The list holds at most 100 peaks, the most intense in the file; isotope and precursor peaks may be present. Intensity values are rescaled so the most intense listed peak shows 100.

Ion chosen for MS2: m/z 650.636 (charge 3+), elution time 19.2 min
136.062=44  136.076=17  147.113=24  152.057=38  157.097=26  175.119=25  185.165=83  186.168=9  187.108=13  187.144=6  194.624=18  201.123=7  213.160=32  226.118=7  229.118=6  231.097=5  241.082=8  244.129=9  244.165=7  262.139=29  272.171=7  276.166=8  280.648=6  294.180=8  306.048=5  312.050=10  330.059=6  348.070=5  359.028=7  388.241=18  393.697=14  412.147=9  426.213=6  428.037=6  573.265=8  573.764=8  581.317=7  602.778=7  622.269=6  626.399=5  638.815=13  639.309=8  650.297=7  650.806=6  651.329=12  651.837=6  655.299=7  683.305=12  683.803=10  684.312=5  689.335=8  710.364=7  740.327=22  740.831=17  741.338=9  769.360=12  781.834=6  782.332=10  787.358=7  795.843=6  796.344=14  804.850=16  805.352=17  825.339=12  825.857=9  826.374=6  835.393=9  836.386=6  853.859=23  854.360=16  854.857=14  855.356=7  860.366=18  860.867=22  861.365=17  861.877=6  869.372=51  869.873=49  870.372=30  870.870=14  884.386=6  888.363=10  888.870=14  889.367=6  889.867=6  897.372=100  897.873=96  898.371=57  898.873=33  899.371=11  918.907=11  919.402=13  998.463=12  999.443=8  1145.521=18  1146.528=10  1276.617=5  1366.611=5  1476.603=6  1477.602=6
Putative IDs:
1. LVEENGYFYGRGTSDDK, probability 99%
Mods: none; Bonds covered: 11 of 16; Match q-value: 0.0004; Neutral mass: 1948.886 Da; Order not shown by the fragments: G6-Y7, G10-R11, G12-D15
Peak assignments: a2 185.165 | y15 2+ 869.372 | y15 2+ isotope 869.873 | b2 213.160 | y15 2+ 2nd isotope 870.372 | y2 262.139 | y1 147.113 | y15-NH3 2+ 860.867 | y13 2+ 740.327 | y15-H2O 2+ 860.366 | y10 1145.521 | y14 2+ isotope 805.352 | y15-NH3 2+ isotope 861.365 | y13 2+ isotope 740.831 | Y immonium 136.076 | y14 2+ 804.850 | y15 2+ 3rd isotope 870.870 | y14-NH3 2+ 796.344 | y16 2+ isotope 919.402 | y9 998.463 | y12 2+ 683.305 | y16 2+ 918.907 | y10 isotope 1146.528 | y12 2+ isotope 683.803 | y8 835.393 | y13 2+ 2nd isotope 741.338 | y2-H2O 244.129 | a2 isotope 186.168 | y10 2+ 573.265 | y10 2+ isotope 573.764 | y14-H2O 2+ 795.843 | y6 622.269

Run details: organism=Caulobacter vibrioides NA1000. Experimental condition: strain: NA1000; material: cells; genotype: wild type; time: exponential phase; medium: PYE; extract: SCX fraction, IMAC phosphopeptide enrichment. Peptides were produced with trypsin as the protease. Acquisition details: instrument Q Exactive, fragmentation HCD.